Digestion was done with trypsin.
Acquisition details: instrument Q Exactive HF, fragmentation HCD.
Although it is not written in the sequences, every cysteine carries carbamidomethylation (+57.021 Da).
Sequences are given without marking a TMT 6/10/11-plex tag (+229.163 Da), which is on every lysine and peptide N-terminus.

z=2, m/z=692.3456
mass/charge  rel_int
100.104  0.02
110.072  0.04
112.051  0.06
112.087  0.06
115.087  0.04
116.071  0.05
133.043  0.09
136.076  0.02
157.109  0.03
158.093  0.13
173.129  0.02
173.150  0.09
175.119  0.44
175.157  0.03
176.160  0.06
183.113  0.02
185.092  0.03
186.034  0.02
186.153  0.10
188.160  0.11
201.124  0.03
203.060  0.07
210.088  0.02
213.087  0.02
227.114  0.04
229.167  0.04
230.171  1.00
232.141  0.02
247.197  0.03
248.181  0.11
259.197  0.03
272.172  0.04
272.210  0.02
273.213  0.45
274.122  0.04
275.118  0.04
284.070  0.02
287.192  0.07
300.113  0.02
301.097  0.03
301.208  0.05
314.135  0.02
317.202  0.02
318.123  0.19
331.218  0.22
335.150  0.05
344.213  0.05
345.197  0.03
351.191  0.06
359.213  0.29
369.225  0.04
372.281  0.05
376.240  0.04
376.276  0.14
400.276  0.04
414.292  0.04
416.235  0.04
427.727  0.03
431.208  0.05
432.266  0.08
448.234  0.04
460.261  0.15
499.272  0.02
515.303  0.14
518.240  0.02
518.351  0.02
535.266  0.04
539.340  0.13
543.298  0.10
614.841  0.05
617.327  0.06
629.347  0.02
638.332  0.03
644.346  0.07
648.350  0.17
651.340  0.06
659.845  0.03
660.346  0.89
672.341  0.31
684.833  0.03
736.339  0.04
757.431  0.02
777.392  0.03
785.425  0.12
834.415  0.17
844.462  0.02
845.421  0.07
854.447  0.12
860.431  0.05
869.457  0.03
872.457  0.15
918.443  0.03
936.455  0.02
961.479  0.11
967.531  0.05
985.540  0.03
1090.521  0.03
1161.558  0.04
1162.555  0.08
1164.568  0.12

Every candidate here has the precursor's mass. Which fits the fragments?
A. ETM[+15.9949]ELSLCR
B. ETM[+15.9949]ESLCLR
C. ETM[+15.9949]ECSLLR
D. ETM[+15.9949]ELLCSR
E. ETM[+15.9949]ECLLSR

A

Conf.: confident
Peak labels: Imm-R-NH3 112.087 | Imm-C(cam) 133.043 | y1-H2O 157.109 | y1-NH3 158.093 | y1 175.119 | cleaved tag 230.171 | y2-NH3 318.123 | a1 331.218 | y2 335.150 | b1 359.213 | y3-NH3 431.208 | a2 432.266 | y3 448.234 | b2 460.261 | y4-NH3 518.240 | y4 535.266 | b3-CH4SO 543.298 | y5 648.350 | p-CH4SO++ 660.346 | b4-CH4SO 672.341 | b4 736.339 | y6 777.392 | b5-CH4SO 785.425 | y7-CH4SO 860.431 | b6-CH4SO 872.457 | b6-H2O 918.443 | b6 936.455 | y8-CH4SO 961.479 | b7-CH4SO 985.540